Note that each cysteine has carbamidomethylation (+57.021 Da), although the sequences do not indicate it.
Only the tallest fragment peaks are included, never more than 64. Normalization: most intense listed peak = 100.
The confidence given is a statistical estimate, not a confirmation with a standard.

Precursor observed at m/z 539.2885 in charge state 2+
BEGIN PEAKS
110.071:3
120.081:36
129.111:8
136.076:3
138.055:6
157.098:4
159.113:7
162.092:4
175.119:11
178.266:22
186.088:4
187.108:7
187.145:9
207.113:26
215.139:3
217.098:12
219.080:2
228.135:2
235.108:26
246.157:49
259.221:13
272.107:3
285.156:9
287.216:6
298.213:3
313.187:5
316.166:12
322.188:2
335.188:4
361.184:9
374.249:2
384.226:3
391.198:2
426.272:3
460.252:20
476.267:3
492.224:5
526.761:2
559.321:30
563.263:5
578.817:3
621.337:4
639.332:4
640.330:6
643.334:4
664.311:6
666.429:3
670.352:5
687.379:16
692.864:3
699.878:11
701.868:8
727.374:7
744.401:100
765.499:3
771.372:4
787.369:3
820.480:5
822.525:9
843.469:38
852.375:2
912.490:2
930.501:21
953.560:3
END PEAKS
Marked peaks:
175.12  y1
246.16  y2
361.18  y3
460.25  y4
559.32  y5
687.38  y6
744.40  y7
843.47  y8
930.50  y9
235.11  b2
391.20  b4
670.35  y6-17
335.19  y6-18^2+
727.37  y7-17
912.49  y9-18
217.10  b2-18
316.17  b3-18
207.11  a2
157.10  int VG
159.11  int SV-28
186.09  int GQ
187.11  int SV
228.14  int QV
285.16  int VGQ
384.23  int VGQV
120.08  F immonium
Proposed peptide: FSVGQVVDAR
Match probability: 0.99
Formula: C47H76N14O15
Precursor mass error: +0.9 ppm
Share of listed intensity explained: 71%
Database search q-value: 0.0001
Protein match: 30S ribosomal protein S1 (rpsA, Q2KE13)
Protein positions: 505-514
Order not shown by the fragments: none

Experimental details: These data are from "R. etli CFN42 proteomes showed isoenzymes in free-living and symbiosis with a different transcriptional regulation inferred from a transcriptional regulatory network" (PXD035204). Sample from Rhizobium etli CFN 42. Sample details: strain: CFN42; material: free-living cells; setting: free-living culture; time: 6 h growth; medium: minimal medium with ammonium chloride and succinate. Digestion of the proteins employed trypsin. Mass spectrometer LTQ, fragmentation HCD.